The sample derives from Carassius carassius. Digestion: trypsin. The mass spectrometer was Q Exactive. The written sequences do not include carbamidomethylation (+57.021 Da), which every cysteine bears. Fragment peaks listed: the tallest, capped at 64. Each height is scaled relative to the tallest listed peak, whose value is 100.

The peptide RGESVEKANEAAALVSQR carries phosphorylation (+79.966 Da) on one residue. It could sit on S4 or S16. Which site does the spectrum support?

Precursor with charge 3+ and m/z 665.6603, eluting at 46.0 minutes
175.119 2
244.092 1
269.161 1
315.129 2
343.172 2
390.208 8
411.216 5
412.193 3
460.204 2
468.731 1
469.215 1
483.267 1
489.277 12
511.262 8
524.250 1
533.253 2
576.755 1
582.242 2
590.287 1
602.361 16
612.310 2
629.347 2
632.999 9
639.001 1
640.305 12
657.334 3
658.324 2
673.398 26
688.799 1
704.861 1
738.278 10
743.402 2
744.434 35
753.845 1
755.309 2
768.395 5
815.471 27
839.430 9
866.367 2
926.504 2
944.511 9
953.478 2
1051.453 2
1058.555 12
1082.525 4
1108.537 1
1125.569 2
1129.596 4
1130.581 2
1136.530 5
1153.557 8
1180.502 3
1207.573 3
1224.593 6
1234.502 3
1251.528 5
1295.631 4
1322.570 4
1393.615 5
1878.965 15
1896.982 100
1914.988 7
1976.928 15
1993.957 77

y6 at 673.398, y7 at 744.434 and y8 at 815.471: consistent with S4, not with S16. Assigned site S4: RGES[Phospho]VEKANEAAALVSQR.

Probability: 99%
Fragment matches: {"744.43": "y7", "815.47": "y8", "673.40": "y6", "602.36": "y5", "489.28": "y4", "640.31": "b6-98", "1058.56": "y10", "738.28": "b6", "944.51": "y9", "839.43": "b8-98", "633.00": "prec-98^3+", "1153.56": "b11-98", "390.21": "y3", "511.26": "b5-98", "1224.59": "b12-98", "1393.62": "b13", "768.40": "b7-98", "1251.53": "b11", "1129.60": "y11", "1295.63": "b13-98", "1082.53": "b10-98", "1322.57": "b12", "1234.50": "b11-17", "412.19": "b4-98", "1180.50": "b10", "1051.45": "b9", "953.48": "b9-98", "866.37": "b7", "460.20": "b8-18^2+", "343.17": "b3", "175.12": "y1", "743.40": "y14^2+", "582.24": "b10-17^2+", "629.35": "y12^2+", "315.13": "internal-ANE", "926.50": "y9-18", "753.85": "b14^2+", "244.09": "internal-NE", "704.86": "b14-98^2+", "688.80": "b13-17^2+"}